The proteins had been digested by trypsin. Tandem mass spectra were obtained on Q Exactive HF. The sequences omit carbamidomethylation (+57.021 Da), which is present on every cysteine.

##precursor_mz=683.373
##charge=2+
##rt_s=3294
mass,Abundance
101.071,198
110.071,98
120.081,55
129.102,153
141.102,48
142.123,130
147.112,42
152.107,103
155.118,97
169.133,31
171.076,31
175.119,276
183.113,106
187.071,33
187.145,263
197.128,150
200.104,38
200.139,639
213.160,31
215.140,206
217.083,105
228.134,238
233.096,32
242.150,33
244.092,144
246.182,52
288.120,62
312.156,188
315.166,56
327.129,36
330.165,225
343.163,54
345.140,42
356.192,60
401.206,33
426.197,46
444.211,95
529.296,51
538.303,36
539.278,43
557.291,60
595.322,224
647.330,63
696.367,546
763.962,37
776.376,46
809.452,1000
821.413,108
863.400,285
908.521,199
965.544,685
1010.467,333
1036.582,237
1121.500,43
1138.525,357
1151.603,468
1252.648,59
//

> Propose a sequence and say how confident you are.
LTDAGVITGYTVR
Estimated confidence: very high, 99%

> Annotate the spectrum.
175.12 y1 | 538.30 y4 | 595.32 y5 | 696.37 y6 | 809.45 y7 | 908.52 y8 | 965.54 y9 | 1036.58 y10 | 1151.60 y11 | 1252.65 y12 | 215.14 b2 | 330.17 b3 | 401.21 b4 | 557.29 b6 | 197.13 b2-H2O | 312.16 b3-H2O | 539.28 b6-H2O | 187.15 a2 | 529.30 a6 | 187.07 internal DA | 213.16 internal VI | 217.08 internal TD | 244.09 internal DAG | 288.12 internal TDA | 343.16 internal DAGV | 345.14 internal TDAG
Likely also present: NIQFSEAQWSR, charge 2, m/z 683.33; its peaks: 228.13 b2 | 356.19 b3 | 647.33 y5 | 863.40 y7 | 1010.47 y8 | 1138.53 y9